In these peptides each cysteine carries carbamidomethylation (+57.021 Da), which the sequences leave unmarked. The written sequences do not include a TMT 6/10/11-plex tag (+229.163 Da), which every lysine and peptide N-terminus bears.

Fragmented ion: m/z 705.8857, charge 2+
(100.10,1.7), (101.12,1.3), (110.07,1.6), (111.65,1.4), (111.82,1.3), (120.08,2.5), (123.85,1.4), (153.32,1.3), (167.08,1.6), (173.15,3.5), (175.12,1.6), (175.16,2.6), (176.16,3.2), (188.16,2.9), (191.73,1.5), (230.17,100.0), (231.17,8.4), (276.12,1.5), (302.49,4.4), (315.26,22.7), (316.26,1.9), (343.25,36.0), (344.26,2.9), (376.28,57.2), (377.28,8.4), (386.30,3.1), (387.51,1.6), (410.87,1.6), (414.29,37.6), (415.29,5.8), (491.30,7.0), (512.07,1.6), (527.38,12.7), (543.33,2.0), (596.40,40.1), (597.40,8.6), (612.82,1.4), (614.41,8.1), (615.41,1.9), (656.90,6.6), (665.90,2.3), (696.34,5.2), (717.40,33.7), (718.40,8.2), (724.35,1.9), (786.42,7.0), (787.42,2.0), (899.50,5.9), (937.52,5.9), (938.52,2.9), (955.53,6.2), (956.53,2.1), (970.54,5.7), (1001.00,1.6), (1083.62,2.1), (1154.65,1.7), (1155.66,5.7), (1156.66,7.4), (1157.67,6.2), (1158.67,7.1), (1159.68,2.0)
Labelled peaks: 376.28: y1 +K | 491.30: y2 +D | 717.40: y4 +PE | 343.25: b1 +L | 414.29: b2 +A | 527.38: b3 +L | 786.42: y5-H3PO4 | 899.50: y6-H3PO4 | 970.54: y7-H3PO4 | 596.40: b4-H3PO4 | 937.52: b7-H3PO4 | 315.26: a1 | 386.30: a2 | 377.28: y1 iso1 | 415.29: b2 iso1 | 597.40: b4-H3PO4 iso1 | 718.40: y4 iso1 | 787.42: y5-H3PO4 iso1 | 938.52: b7-H3PO4 iso1
Top candidate: LALS[+79.9663]PEDK
Est. probability: 90%
Alternatives: NAPIATAS[+79.9663]K [5%]
Mods: phosphorylation on S4; Chemical formula: C54[13C]8H106N11[15N]2O21P; Calculated mass: 1409.7573 Da; Mass error: -0.3 ppm; Share of listed intensity explained: 58%; Bond coverage: 6 of 7; Residues whose order the peaks leave open: P5-E6

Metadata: The sample comes from Homo sapiens. Recorded for this sample: strain: MCF-7; material: cells; mixed conditions: estrogen; estrogen plus rapamycin. Spectrometer: Q Exactive. Fragment m/z values are accurate only to about 0.5.